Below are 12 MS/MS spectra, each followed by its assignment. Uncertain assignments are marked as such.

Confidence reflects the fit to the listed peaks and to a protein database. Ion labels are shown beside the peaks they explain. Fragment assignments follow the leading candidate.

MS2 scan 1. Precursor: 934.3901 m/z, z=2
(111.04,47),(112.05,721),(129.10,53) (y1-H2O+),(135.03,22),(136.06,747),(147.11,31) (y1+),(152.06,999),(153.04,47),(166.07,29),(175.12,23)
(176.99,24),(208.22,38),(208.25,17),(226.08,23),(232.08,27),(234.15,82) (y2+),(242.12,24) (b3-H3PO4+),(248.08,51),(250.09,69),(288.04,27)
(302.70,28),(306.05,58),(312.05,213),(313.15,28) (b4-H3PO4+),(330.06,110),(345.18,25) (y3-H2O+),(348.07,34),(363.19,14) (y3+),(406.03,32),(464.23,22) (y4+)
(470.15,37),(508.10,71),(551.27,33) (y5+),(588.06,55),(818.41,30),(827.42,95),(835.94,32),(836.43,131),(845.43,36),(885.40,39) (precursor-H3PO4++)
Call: ATS(+79.97)AAPSRASS(+79.97)VASTESK
Estimated probability: 0.30
Also possible: ATS(+79.97)AAPSRAS(+79.97)SVASTESK (0.15); AT(+79.97)SAAPSRASS(+79.97)VASTESK (0.10); AT(+79.97)SAAPSRAS(+79.97)SVASTESK (0.05)

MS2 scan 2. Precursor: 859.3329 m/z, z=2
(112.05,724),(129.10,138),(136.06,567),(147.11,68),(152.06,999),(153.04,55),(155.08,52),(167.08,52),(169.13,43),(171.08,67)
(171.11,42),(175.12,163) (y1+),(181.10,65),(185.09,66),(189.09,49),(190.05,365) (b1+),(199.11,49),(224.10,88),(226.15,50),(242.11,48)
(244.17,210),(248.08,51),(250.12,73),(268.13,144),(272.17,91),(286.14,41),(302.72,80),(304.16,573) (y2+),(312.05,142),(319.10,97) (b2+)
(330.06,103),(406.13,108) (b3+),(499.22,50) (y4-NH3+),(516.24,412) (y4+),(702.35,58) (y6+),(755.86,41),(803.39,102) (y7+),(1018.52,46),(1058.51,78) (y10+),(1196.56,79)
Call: (+42.01)-M(+15.99)ESSS(+79.97)PSATSVPDER
Estimated probability: 0.80
Also possible: (+42.01)-M(+15.99)ESS(+79.97)SPSATSVPDER (0.20)

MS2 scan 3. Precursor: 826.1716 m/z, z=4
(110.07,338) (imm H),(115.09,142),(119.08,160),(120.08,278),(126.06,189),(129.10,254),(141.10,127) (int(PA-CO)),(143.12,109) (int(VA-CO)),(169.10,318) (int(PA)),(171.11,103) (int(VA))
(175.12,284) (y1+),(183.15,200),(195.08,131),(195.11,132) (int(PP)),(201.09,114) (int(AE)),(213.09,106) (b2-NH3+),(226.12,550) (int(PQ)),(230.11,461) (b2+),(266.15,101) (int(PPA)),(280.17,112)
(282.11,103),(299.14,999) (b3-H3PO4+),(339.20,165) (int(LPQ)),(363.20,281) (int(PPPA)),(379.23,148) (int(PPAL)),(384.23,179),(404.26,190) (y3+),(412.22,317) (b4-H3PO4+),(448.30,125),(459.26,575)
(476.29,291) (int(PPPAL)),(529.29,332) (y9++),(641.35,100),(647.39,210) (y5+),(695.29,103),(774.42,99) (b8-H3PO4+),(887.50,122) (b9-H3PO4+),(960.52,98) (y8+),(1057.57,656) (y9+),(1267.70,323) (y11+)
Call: TQS(+79.97)LPPPALPQLVAEQHM(+15.99)PIPPTDKDTKR
Estimated probability: 0.90
Theoretical neutral mass: 3300.6578 Da
Explained intensity: 72%
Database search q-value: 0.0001

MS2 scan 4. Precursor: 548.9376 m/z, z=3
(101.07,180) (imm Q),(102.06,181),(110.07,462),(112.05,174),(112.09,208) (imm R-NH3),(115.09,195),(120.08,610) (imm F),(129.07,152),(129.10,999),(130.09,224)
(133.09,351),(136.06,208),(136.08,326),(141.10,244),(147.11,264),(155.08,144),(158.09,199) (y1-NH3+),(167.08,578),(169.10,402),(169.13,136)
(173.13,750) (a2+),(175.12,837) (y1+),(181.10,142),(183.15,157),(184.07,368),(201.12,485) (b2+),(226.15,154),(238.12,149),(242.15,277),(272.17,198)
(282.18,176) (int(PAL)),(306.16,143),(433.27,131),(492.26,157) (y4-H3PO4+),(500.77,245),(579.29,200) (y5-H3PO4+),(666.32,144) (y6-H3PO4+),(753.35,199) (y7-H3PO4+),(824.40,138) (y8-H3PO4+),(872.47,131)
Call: SLIQPALASSSS(+79.97)FTR
Estimated probability: 0.75
Also possible: SLIQPALASSSSFT(+79.97)R (0.10); SLIQPALASSS(+79.97)SFTR (0.10)

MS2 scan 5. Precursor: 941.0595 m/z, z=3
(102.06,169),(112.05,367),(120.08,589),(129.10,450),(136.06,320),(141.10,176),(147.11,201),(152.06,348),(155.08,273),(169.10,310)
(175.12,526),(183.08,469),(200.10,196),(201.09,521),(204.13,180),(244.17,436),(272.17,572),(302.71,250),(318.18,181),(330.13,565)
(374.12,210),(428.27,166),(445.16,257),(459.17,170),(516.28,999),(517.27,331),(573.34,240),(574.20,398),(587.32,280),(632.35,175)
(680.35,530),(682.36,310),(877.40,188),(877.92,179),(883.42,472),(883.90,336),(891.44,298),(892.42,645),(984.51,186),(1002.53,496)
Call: no confident match

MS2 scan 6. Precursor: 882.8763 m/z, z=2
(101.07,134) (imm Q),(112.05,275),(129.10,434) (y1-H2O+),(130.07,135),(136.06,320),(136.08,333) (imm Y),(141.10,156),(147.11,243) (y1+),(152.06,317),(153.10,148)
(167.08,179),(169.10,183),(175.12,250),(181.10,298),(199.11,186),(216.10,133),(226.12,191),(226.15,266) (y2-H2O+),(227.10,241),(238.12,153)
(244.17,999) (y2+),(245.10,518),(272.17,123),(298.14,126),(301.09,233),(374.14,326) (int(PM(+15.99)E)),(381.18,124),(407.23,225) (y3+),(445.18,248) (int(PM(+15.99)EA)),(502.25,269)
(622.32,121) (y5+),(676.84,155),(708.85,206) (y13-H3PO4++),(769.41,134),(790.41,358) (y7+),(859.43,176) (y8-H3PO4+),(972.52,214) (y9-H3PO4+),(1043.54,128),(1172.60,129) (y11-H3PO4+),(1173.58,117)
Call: YSPM(+15.99)EALS(+79.97)PASQYPK
Estimated probability: 0.90
Theoretical neutral mass: 1763.7478 Da
Explained intensity: 46%

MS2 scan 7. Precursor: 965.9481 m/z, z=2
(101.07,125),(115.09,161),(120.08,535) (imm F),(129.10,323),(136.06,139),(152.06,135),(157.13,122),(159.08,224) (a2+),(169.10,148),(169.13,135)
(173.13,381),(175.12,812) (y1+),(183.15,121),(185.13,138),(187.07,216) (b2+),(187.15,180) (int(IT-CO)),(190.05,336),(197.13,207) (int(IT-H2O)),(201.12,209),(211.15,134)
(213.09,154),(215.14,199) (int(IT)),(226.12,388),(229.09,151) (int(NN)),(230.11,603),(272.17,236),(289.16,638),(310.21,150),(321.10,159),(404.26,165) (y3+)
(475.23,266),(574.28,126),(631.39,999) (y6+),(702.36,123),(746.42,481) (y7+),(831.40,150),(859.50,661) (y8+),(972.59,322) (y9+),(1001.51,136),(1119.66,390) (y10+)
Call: DANNS(+79.97)TEFILDGGITKR
Estimated probability: 0.60
Also possible: DANNST(+79.97)EFILDGGITKR (0.40)

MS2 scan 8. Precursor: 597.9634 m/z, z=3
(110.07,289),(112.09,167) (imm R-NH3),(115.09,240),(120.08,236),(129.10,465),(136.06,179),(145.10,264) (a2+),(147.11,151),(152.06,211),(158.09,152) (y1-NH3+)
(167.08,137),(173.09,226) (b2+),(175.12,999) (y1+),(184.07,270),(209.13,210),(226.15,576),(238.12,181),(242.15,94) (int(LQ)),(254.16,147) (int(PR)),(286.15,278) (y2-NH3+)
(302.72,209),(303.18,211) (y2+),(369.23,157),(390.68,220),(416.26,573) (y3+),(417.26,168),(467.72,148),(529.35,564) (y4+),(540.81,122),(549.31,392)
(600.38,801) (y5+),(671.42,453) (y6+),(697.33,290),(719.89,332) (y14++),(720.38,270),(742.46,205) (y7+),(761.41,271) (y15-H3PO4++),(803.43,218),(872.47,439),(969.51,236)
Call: ATT(+79.97)PRPGSSDAAALLQR
Estimated probability: 0.90
Theoretical neutral mass: 1790.8676 Da
Explained intensity: 49%
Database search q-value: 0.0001

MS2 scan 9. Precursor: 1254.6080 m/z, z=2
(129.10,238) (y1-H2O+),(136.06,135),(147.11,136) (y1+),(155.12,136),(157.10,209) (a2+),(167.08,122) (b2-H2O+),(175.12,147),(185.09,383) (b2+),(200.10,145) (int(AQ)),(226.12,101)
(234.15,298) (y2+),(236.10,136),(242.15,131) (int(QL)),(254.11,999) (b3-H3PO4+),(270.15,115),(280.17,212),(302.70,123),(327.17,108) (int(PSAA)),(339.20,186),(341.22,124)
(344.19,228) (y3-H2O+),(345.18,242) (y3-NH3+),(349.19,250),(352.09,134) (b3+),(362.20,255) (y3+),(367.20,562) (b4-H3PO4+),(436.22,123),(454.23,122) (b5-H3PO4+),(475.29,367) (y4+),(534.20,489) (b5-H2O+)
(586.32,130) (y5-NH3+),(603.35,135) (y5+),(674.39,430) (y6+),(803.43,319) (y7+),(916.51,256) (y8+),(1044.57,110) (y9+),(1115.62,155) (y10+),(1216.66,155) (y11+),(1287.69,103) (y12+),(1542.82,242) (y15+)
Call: SPS(+79.97)ISVGGGGSPSAATAQLEAQLQSK
Estimated probability: 0.75
Also possible: S(+79.97)PSISVGGGGSPSAATAQLEAQLQSK (0.15)

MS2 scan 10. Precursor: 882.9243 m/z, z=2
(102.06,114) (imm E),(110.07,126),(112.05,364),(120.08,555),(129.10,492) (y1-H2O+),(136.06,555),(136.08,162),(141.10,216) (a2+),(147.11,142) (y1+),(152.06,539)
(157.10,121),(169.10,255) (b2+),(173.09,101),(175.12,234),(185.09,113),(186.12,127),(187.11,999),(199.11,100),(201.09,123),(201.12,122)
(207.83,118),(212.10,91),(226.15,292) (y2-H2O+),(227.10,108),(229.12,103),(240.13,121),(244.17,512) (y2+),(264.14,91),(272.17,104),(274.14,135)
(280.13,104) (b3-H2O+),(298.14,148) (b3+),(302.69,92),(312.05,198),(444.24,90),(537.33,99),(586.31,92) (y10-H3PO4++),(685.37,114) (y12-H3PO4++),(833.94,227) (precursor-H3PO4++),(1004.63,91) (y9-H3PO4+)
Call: APEPTS(+79.97)PS(+79.97)PIKQKPK
Estimated probability: 0.70
Also possible: APEPT(+79.97)SPS(+79.97)PIKQKPK (0.10); APEPT(+79.97)S(+79.97)PSPIKQKPK (0.05)

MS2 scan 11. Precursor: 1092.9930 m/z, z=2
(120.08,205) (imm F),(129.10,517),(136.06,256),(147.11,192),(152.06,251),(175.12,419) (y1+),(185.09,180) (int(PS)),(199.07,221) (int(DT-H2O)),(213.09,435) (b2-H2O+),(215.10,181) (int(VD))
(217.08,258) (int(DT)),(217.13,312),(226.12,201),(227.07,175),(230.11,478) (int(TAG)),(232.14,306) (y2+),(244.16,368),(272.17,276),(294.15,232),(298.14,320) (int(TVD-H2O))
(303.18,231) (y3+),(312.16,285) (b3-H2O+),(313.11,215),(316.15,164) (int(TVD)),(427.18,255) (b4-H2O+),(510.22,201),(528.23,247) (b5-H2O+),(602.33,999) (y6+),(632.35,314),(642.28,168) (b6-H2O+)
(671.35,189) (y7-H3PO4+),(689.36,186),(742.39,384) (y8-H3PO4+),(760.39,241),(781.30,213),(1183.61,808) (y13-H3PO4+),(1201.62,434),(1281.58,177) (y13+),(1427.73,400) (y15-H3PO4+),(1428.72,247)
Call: ETVDTNPFPSSAVAS(+79.97)PTTAGR
Estimated probability: 0.55
Also possible: ETVDTNPFPSS(+79.97)AVASPTTAGR (0.25); ETVDTNPFPS(+79.97)SAVASPTTAGR (0.10)

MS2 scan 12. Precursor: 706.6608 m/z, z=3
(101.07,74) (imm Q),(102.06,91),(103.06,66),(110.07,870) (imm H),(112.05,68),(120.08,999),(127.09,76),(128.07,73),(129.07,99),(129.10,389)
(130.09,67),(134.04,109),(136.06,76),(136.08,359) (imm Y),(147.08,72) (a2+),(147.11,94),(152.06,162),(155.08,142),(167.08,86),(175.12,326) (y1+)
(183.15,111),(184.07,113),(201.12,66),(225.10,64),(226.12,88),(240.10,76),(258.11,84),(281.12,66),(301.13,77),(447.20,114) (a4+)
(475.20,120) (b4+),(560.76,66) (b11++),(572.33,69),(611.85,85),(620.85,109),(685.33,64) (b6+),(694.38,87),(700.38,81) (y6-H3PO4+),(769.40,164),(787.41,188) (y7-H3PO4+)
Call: SSYHPIHSGPGLSS(+79.97)SQQLR
Estimated probability: 0.40
Also possible: SSYHPIHSGPGLSSS(+79.97)QQLR (0.40); SSYHPIHSGPGLS(+79.97)SSQQLR (0.05)

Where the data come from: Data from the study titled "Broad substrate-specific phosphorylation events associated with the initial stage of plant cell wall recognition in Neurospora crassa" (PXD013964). Taxon: Neurospora crassa. The proteins had been digested by trypsin. Acquisition was done on Q Exactive.